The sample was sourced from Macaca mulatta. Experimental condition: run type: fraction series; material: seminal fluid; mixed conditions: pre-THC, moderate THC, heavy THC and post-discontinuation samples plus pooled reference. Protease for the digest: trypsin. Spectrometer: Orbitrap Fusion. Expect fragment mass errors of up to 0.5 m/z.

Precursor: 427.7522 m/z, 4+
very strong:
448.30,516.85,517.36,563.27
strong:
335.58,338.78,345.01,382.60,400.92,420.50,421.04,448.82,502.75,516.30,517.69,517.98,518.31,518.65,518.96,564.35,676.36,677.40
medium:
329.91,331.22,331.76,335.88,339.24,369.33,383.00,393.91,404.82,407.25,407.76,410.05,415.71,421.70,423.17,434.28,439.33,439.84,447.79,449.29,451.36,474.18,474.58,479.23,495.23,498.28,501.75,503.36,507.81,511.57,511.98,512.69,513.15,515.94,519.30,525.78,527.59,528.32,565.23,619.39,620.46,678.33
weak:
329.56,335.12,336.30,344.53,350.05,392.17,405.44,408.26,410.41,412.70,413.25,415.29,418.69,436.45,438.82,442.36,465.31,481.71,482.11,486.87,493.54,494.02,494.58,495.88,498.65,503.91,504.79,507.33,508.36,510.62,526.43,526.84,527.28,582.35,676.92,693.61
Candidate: [TMTpro]-K[TMTpro]ASHLDC[Carbamidomethyl]IR (0.98)
Error: +2.9 ppm
Share of listed intensity explained: 37%
Cleavages seen: 5 of 8
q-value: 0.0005
Neutral mass: 1706.980 Da
Order taken from the database: K1-A2, C7-R9
Fragment assignments: 338.78 [y5++], 345.01 [b4+++], 404.82 [b2++], 407.25 [y6++], 421.04 [b6+++], 448.30 [y3], 516.85 [b4++], 563.27 [y4], 564.35 [y4 iso1], 676.36 [y5]